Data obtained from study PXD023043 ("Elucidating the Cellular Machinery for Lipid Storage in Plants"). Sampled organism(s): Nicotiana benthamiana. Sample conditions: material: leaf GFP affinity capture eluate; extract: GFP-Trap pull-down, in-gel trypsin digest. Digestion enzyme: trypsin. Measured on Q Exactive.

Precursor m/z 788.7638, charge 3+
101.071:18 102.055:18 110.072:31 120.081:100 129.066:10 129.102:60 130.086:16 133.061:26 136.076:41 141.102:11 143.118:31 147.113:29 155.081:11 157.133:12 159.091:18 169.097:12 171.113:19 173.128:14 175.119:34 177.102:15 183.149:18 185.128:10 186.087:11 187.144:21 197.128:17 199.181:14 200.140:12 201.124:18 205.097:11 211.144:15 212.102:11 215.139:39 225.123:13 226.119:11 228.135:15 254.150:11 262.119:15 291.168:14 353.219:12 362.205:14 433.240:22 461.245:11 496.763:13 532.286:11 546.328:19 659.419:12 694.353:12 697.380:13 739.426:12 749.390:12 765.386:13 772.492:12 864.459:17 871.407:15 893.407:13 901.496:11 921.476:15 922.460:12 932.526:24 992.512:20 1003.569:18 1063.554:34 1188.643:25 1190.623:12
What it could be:
1. NEIHTVAVGAAIGQAC(+57.02)LLLAAGSK (prob. 0.99)
Modifications: carbamidomethylation on C16 | Theoretical neutral mass: 2363.2631 Da | Precursor error: +2.7 ppm | Backbone bonds with an ion: 16 of 23 | Residues the ladder does not order: N1-V6, G13-Q14, G22-S23
Fragment annotation:
101.071 18 imm. Q
102.055 18 imm. E
110.072 31 imm. H
120.081 100 unknown
129.066 10 unknown
129.102 60 y1-H2O
130.086 16 y1-NH3
133.061 26 unknown
136.076 41 unknown
141.102 11 unknown
143.118 31 unknown
147.113 29 y1
155.081 11 unknown
157.133 12 unknown
159.091 18 unknown
169.097 12 unknown
171.113 19 unknown
173.128 14 unknown
175.119 34 unknown
177.102 15 unknown
183.149 18 unknown
185.128 10 unknown
186.087 11 unknown
187.144 21 unknown
197.128 17 unknown
199.181 14 unknown
200.140 12 unknown
201.124 18 unknown
205.097 11 unknown
211.144 15 unknown
212.102 11 unknown
215.139 39 unknown
225.123 13 unknown
226.119 11 unknown
228.135 15 int. AVG
254.150 11 unknown
262.119 15 unknown
291.168 14 y3
353.219 12 unknown
362.205 14 y4
433.240 22 y5
461.245 11 b9(2+)
496.763 13 b10(2+)
532.286 11 b11(2+)
546.328 19 y6
659.419 12 y7
694.353 12 b6
697.380 13 unknown
739.426 12 unknown
749.390 12 unknown
765.386 13 b7
772.492 12 y8
864.459 17 b8
871.407 15 unknown
893.407 13 unknown
901.496 11 unknown
921.476 15 b9
922.460 12 unknown
932.526 24 y9
992.512 20 b10
1003.569 18 y10
1063.554 34 b11
1188.643 25 y12
1190.623 12 unknown